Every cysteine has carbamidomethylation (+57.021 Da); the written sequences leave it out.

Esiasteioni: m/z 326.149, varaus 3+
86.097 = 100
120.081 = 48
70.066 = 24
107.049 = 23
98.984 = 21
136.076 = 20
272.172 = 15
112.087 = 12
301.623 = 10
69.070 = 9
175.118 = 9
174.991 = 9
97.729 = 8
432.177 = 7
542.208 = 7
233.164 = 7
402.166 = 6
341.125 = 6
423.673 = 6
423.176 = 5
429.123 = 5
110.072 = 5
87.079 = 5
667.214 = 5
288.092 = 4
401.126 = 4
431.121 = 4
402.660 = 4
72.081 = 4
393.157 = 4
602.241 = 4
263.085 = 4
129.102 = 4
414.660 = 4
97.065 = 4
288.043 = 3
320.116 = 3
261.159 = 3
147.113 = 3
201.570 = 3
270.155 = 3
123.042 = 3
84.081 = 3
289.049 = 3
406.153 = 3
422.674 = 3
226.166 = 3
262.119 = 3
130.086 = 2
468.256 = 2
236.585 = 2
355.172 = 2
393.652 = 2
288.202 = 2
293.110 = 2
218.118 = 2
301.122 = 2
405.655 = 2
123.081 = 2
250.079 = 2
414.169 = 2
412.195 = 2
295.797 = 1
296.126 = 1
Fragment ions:
- 175.118: y1 +R
- 272.172: y2 +P
- 218.118: y3^2 +Y
- 542.208: b4
- 70.066: Imm-P
- 112.087: Imm-R-17
- 120.081: Imm-F
- 136.076: Imm-Y
Likeliest peptide: FACYYPR [tentative, 60%]
Observed mass: 975.425 Da

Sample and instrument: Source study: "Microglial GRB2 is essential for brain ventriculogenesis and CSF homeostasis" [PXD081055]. The biological material was derived from Mus musculus. Experimental condition: material: whole brain; genotype: wild type (Grb2 fl/fl control). For digestion, trypsin was used. Acquired on Q Exactive Plus with HCD.